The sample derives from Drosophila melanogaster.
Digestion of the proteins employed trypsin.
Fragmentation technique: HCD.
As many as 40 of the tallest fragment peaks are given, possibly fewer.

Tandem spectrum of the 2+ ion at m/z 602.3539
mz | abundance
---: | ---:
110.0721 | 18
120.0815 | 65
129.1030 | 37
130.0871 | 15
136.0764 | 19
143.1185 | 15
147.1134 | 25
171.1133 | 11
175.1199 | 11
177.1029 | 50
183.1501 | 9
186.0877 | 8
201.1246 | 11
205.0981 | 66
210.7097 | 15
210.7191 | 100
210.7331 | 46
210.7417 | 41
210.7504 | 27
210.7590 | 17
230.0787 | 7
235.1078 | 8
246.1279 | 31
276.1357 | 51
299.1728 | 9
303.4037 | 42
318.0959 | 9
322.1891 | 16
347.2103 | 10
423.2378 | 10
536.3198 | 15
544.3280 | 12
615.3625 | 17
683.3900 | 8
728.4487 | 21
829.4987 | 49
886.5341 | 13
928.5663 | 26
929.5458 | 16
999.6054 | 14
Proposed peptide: GFAVTLAHIFK [0.99]
PTMs: none
Matched intensity: 53%
Bond coverage: 7 of 10
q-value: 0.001
Protein match: NADH dehydrogenase (ubiquinone) 23 kDa subunit (ND-23, Q9VF27)
Location: 74-84
Measured neutral mass: 1202.693 Da
Peaks accounted for: 110.07: Imm-H, 120.08: Imm-F, 129.10: y1-H2O, 130.09: y1-NH3, 143.12: internal AV-CO, 147.11: y1, 171.11: internal AV, 177.10: a2, 201.12: internal VT, 205.10: b2, 276.14: b3, 322.19: internal LAH, 423.24: internal TLAH, 544.33: y4, 615.36: y5, 728.45: y6, 829.50: y7, 928.57: y8, 999.61: y9